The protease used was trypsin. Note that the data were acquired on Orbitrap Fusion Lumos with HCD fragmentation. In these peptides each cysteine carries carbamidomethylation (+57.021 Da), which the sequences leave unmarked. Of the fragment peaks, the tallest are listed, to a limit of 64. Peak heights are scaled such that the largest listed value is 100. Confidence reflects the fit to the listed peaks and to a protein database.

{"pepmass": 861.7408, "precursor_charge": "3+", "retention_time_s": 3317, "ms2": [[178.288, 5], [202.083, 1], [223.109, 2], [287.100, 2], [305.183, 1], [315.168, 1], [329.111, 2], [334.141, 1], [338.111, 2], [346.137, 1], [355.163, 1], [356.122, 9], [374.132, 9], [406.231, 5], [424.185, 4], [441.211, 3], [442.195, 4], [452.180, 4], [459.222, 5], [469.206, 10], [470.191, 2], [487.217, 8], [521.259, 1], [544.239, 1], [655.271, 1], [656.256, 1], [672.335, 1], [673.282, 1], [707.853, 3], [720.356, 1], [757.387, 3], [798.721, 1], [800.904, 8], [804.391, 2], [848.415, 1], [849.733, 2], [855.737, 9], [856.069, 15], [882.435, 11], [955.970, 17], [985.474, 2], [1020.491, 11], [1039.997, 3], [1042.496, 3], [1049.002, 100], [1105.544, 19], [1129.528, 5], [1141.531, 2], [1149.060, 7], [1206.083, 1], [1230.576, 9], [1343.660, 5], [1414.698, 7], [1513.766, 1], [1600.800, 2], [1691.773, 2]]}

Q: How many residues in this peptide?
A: Its length is 25 residues.

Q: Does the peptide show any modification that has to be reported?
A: None to report.

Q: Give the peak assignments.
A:
mz,ion
305.183,y3 +GTK
406.231,y4 +T
521.259,y5 +D
720.356,y7 +QA
848.415,y8 +Q
985.474,y9 +H
1042.496,y10 +G
1129.528,y11 +S
1230.576,y12 +T
1343.660,y13 +L
672.335,y13^2+
1414.698,y14 +A
707.853,y14^2+
1513.766,y15 +V
757.387,y15^2+
1600.800,y16 +S
800.904,y16^2+
882.435,y17^2+ +Y
955.970,y18^2+ +F
1020.491,y19^2+ +E
1049.002,y20^2+ +G
1105.544,y21^2+ +I
1149.060,y22^2+ +S
1206.083,y23^2+ +N
804.391,y23^3+
287.100,b3 +GDN
374.132,b4 +S
487.217,b5 +I
544.239,b6 +G
673.282,b7 +E
1039.997,y20-H2O^2+
356.122,b4-H2O
469.206,b5-H2O
470.191,b5-NH3
655.271,b7-H2O
656.256,b7-NH3
346.137,a4
459.222,a5
855.737,precursor-H2O^3+
856.069,precursor-NH3^3+
202.083,internal NS
315.168,internal NSI
334.141,internal GEF

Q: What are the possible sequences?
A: GDNSIGEFYSVALTSGHQQADTGTK
Confidence in the match: secure